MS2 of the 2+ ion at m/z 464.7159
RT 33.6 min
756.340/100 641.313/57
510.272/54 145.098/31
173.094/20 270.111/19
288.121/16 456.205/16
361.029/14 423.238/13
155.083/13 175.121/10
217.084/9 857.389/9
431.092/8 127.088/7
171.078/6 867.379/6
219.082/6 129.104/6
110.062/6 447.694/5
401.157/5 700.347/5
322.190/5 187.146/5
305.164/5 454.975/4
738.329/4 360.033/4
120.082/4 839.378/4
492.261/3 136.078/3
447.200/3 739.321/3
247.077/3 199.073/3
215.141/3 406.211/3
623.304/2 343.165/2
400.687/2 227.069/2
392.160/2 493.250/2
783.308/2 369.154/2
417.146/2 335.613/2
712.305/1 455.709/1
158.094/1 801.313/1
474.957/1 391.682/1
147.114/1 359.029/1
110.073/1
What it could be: {"ATDMSTFR": "99%"}
Modifications: none; Molecular formula: C38H61N11O14S; Error: +5.6 ppm; Matched intensity: 80%; Precursor neutral mass: 927.417 Da; Stretches of unproven order: none
Fragment annotation: 120.082 immonium F | 145.098 a2 | 155.083 b2-H2O | 158.094 y1-NH3 | 173.094 b2 | 175.121 y1 | 199.073 int(TD-H2O) | 217.084 int(TD) | 219.082 int(MS) | 247.077 int(DM) | 270.111 b3-H2O | 288.121 b3 | 305.164 y2-NH3 | 322.190 y2 | 401.157 b4-H2O | 406.211 y3-NH3 | 423.238 y3 | 455.709 p-H2O(2+) | 456.205 p-NH3(2+) | 492.261 y4-H2O | 493.250 y4-NH3 | 510.272 y4 | 623.304 y5-H2O | 641.313 y5 | 738.329 y6-H2O | 739.321 y6-NH3 | 756.340 y6 | 839.378 y7-H2O | 857.389 y7

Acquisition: This one is from Homo sapiens. Fragmentation type: HCD.